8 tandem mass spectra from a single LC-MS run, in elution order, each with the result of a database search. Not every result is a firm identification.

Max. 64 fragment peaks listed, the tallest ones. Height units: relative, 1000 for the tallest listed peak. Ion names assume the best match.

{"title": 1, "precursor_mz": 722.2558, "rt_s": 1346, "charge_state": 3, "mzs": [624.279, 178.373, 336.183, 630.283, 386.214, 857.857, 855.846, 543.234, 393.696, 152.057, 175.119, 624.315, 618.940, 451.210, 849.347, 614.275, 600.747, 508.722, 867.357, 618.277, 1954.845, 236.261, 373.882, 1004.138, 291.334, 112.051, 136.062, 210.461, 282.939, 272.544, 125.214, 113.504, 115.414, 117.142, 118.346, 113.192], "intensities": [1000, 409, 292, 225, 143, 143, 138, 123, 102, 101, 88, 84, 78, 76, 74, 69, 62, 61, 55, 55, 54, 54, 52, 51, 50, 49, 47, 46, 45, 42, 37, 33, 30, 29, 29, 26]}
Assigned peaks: [(175.12, "y1"), (386.21, "y3"), (336.18, "y5^2"), (393.70, "y6^2"), (451.21, "y7^2"), (508.72, "y8^2"), (543.23, "y9-H3PO4^2"), (600.75, "y10-H3PO4^2")]
Suggested sequence: (tmtpro)-NS(ph)NS(ph)DS(ph)DDDERPNR
Confidence: 0.95
Modifications: a TMTpro tag on the N-terminus, phosphorylation on S2, phosphorylation on S4 and phosphorylation on S6
Mass error: -0.6 ppm
Matched intensity: 23%

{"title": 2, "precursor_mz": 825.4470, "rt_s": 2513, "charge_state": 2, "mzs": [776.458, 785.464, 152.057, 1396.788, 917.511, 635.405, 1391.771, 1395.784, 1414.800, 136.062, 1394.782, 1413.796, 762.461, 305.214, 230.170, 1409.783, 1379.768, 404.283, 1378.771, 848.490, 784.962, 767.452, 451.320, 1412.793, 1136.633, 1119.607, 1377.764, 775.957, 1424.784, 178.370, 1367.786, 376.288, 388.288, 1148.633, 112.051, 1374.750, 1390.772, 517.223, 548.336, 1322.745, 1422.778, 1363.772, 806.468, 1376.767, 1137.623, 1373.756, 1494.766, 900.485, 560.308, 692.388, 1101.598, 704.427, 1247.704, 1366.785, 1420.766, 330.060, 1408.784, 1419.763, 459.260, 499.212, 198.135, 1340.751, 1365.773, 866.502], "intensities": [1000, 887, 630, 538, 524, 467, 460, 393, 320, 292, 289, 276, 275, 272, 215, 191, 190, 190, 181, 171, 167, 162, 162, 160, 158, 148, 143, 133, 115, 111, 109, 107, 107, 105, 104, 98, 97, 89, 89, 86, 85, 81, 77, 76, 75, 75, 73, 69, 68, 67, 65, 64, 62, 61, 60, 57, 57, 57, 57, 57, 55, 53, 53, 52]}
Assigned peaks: [(451.32, "y1"), (635.41, "y3"), (404.28, "b1"), (548.34, "b3"), (692.39, "b5"), (848.49, "b6"), (704.43, "y4-H3PO4"), (1148.63, "y9-H3PO4"), (917.51, "b7-H3PO4"), (459.26, "b7-H3PO4^2"), (1101.60, "b9-H3PO4"), (376.29, "a1"), (776.46, "precursor-H3PO4^2"), (305.21, "whole tag")]
Suggested sequence: (tmtpro)-VGSSGRS(ph)PSK(tmtpro)
Confidence: 0.99
Modifications: a TMTpro tag on the N-terminus, phosphorylation on S7 and a TMTpro tag on K10
Mass error: -0.0 ppm
Matched intensity: 28%
Termini: one end was not made by the enzyme

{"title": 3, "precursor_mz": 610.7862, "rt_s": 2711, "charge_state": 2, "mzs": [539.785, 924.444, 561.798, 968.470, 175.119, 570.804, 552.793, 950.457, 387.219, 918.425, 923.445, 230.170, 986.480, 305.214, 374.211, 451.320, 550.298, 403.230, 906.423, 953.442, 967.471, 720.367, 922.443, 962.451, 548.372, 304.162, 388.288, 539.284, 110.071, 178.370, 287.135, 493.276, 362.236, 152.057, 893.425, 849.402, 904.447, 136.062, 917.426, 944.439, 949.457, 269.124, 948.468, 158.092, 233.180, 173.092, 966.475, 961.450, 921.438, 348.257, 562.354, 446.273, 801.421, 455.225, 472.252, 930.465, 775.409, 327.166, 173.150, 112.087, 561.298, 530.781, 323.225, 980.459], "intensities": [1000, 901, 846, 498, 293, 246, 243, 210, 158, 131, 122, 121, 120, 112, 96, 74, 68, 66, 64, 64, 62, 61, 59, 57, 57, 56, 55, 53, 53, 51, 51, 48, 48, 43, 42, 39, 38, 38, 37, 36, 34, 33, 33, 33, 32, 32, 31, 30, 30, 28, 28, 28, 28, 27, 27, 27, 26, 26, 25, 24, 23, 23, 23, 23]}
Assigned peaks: [(175.12, "y1"), (304.16, "y2"), (403.23, "y3"), (362.24, "b1"), (493.28, "b2"), (550.30, "b3"), (158.09, "y1-NH3"), (287.14, "y2-NH3"), (472.25, "y4-H3PO4"), (720.37, "b5-H3PO4"), (561.80, "precursor-H3PO4^2"), (112.09, "immonium R-NH3"), (305.21, "whole tag")]
Suggested sequence: (tmtpro)-GMGTS(ph)VER
Confidence: 0.80
Close rivals: (tmtpro)-GMGT(ph)SVER (0.15)
The fragments leave the site open.

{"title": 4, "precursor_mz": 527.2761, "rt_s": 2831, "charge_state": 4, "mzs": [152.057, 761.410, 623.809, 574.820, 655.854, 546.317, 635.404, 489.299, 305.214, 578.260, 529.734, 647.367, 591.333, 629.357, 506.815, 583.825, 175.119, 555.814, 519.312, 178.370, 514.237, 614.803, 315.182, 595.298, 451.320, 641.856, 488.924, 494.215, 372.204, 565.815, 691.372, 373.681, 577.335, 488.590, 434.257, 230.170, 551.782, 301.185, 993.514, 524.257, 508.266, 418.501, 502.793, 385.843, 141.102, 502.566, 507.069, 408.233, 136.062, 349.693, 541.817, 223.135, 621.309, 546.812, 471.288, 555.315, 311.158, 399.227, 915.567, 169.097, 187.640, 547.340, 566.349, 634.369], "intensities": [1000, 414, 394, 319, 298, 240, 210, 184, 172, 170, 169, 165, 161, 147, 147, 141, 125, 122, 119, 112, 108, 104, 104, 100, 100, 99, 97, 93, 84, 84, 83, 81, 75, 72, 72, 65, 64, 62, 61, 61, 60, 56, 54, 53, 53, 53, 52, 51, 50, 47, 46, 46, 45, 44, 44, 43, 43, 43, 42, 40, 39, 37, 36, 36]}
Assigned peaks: [(451.32, "y1"), (635.40, "y3"), (508.27, "y6^2"), (551.78, "y7^2"), (595.30, "y8^2"), (623.81, "y9^2"), (489.30, "b2"), (546.32, "b3"), (647.37, "b4"), (761.41, "b5"), (502.79, "y7-H3PO4^2"), (574.82, "y9-H3PO4^2"), (614.80, "y9-H2O^2"), (471.29, "b2-H2O"), (629.36, "b4-H2O"), (305.21, "whole tag")]
Suggested sequence: (tmtpro)-PSGTNVGSSGRS(ph)PSK(tmtpro)
Confidence: 0.95
Modifications: a TMTpro tag on the N-terminus, phosphorylation on S12 and a TMTpro tag on K15
Mass error: -0.5 ppm
Matched intensity: 37%
Termini: one end was not made by the enzyme

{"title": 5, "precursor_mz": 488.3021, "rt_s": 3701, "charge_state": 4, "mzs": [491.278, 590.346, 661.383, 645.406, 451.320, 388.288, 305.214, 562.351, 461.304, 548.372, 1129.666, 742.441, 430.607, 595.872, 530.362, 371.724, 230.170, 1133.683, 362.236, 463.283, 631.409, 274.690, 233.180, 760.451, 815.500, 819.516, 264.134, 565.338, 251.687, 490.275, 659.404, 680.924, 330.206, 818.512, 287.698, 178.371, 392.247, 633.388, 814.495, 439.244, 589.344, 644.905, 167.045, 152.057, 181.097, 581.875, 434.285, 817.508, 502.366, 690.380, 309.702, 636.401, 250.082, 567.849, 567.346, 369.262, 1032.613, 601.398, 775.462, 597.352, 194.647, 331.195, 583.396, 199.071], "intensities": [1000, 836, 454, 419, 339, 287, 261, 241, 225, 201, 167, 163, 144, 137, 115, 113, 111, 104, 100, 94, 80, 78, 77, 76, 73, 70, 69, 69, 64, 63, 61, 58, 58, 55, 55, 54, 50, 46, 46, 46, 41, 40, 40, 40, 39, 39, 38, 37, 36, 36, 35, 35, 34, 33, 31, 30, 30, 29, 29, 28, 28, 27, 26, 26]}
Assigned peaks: [(451.32, "y1"), (548.37, "y2"), (274.69, "y2^2"), (631.41, "y3"), (760.45, "y4"), (645.41, "y6^2"), (430.61, "y6^3"), (680.92, "y7^2"), (362.24, "b1"), (491.28, "b2"), (590.35, "b3"), (661.38, "b4"), (595.87, "b6^2"), (530.36, "y2-H2O"), (742.44, "y4-H2O"), (371.72, "y4-H2O^2"), (636.40, "y6-H2O^2"), (463.28, "a2"), (562.35, "a3"), (633.39, "a4"), (181.10, "T(-h2o)P internal"), (601.40, "APK(tmtpro) internal"), (659.40, "PK(tmtpro)E internal"), (305.21, "whole tag")]
Suggested sequence: (tmtpro)-GEVAPK(tmtpro)ET(-h2o)PK(tmtpro)
Confidence: 0.85
Close rivals: (tmtpro)-GEVAPK(tmtpro)E(-h2o)TPK(tmtpro) (0.05)
The fragments leave the site open.
Modifications: a TMTpro tag on the N-terminus, a TMTpro tag on K6, dehydration on T8 and a TMTpro tag on K10
Mass error: +1.3 ppm
Matched intensity: 68%

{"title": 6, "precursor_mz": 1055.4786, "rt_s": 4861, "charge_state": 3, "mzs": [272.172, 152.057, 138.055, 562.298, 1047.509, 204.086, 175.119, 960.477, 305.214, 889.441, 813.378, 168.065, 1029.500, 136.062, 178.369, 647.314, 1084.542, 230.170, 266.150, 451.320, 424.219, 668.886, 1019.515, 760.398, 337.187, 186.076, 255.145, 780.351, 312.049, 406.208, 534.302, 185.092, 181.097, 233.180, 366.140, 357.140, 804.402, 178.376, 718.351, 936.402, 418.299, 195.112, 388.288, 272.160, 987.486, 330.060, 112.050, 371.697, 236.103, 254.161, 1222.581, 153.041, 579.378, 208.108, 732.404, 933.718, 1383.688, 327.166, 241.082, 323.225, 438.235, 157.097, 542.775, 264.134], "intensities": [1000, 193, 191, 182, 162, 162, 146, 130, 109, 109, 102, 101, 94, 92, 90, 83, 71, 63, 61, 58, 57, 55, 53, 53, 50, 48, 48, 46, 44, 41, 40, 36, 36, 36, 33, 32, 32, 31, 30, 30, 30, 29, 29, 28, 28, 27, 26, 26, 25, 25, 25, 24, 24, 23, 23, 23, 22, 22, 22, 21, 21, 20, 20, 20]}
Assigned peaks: [(175.12, "y1"), (272.17, "y2"), (647.31, "y5"), (718.35, "y6"), (987.49, "y9"), (1084.54, "y10"), (542.78, "y10^2"), (562.30, "b2"), (760.40, "b4"), (889.44, "b5"), (960.48, "b6"), (1047.51, "b7"), (1383.69, "b11"), (254.16, "y2-H2O"), (255.15, "y2-NH3"), (1029.50, "b7-H2O"), (534.30, "a2"), (732.40, "a4"), (1019.52, "a7"), (157.10, "SP-CO internal"), (185.09, "SP internal"), (195.11, "PP internal"), (266.15, "PPA internal"), (327.17, "PAAS internal"), (337.19, "PPAA internal"), (357.14, "PSGD internal"), (424.22, "PPAAS internal"), (438.24, "PPATA internal"), (305.21, "whole tag")]
Suggested sequence: (tmtpro)-PC(cam)PTEASPPAASPSGDSS(ph)PPATAPYDPR
Confidence: 0.40
Close rivals: (tmtpro)-PC(cam)PTEASPPAAS(ph)PSGDSSPPATAPYDPR (0.30); (tmtpro)-PC(cam)PTEASPPAASPSGDS(ph)SPPATAPYDPR (0.10); (tmtpro)-PC(cam)PTEASPPAASPS(ph)GDSSPPATAPYDPR (0.05)
The fragments leave the site open.

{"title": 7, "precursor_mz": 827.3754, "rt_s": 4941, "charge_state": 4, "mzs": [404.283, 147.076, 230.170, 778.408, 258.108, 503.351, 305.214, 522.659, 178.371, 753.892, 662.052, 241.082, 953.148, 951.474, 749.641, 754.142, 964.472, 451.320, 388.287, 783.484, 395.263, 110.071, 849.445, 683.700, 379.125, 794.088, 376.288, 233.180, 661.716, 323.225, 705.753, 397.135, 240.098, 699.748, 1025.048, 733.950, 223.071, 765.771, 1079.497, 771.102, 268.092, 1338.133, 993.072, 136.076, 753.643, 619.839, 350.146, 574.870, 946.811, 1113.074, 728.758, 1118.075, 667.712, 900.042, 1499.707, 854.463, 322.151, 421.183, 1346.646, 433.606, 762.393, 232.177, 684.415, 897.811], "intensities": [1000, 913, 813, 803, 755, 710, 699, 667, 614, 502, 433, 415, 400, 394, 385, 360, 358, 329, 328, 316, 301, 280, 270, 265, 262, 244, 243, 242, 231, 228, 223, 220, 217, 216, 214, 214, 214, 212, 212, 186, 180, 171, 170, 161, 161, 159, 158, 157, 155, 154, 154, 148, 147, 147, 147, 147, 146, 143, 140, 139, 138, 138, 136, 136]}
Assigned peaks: [(395.26, "y5^3"), (433.61, "y6^3"), (404.28, "b1"), (503.35, "b2"), (778.41, "b4"), (849.45, "b5"), (964.47, "b6"), (1079.50, "b7"), (684.42, "y7-H3PO4^2"), (733.95, "y8-H3PO4^2"), (783.48, "y9-H3PO4^2"), (376.29, "a1"), (305.21, "whole tag")]
Suggested sequence: (tmtpro)-VVC(cam)DADDS(ph)DS(ph)DVVS(ph)DK(tmtpro)SGK(tmtpro)R
Confidence: 0.65
Close rivals: (tmtpro)-VVC(cam)DADDS(ph)DS(ph)DVVSDK(tmtpro)S(ph)GK(tmtpro)R (0.25)
The fragments leave the site open.

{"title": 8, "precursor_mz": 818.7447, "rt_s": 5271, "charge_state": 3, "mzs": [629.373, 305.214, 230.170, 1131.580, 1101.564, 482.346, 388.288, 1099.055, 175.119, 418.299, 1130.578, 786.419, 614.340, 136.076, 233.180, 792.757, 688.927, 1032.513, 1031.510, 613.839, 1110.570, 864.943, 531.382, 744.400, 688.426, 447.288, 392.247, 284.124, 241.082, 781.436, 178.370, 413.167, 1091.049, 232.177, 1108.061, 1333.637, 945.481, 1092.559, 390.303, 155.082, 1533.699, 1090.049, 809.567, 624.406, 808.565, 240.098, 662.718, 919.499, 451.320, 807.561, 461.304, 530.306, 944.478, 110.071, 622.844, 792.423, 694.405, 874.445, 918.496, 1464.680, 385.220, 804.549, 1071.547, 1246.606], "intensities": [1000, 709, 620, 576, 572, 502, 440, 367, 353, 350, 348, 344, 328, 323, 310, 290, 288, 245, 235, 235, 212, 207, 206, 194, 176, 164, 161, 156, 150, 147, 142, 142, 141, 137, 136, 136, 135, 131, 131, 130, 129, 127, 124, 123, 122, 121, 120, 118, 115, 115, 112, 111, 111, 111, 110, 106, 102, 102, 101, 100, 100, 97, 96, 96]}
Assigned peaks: [(175.12, "y1"), (530.31, "y4"), (629.37, "y5"), (744.40, "y6"), (944.48, "y8"), (1031.51, "y9"), (1130.58, "y10"), (392.25, "b1"), (385.22, "y3-NH3"), (447.29, "b3-H3PO4^2"), (613.84, "b6-H3PO4^2"), (305.21, "whole tag"), (614.34, "b6-H3PO4^2 iso1"), (1032.51, "y9 iso1")]
Suggested sequence: (tmtpro)-SK(tmtpro)S(ph)MSDVSAEDVQNLR
Confidence: 0.90
Close rivals: (tmtpro)-SK(tmtpro)SMS(ph)DVSAEDVQNLR (0.10)
The fragments leave the site open.
Modifications: a TMTpro tag on the N-terminus, a TMTpro tag on K2 and phosphorylation on S3
Mass error: +0.2 ppm
Matched intensity: 30%
Termini: one end was not made by the enzyme

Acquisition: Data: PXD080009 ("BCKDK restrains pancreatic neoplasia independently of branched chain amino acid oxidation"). Species: Mus musculus. Peptides were generated by digestion with trypsin. The instrument in this experiment was Orbitrap Fusion Lumos; ions were fragmented by HCD.